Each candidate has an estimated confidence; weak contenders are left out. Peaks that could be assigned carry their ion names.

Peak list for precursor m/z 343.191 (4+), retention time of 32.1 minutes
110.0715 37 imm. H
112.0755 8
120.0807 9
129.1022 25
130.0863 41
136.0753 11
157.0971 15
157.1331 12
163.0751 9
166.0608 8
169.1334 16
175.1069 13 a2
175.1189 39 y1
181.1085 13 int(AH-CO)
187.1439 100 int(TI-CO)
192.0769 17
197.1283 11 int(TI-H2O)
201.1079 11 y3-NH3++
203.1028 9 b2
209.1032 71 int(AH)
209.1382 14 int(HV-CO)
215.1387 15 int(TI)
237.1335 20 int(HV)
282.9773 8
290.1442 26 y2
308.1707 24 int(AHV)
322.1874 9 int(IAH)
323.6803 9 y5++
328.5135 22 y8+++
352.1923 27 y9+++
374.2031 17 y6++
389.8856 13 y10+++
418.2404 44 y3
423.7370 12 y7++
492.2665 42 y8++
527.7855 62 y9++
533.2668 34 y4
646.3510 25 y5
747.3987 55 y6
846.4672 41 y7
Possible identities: {"TTIAHVTLDKDR": "99%"}
Mods: none | Molecular formula: C58H100N18O20 | Cleavages seen: 10 of 11 | From protein: FAD-dependent oxidoreductase domain-containing protein 2 (FOXRED2, Q8IWF2) | Location: 144-155 | Observed mass: 1368.735 Da

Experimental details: The sample analysed here came from Homo sapiens. Fragmented using HCD.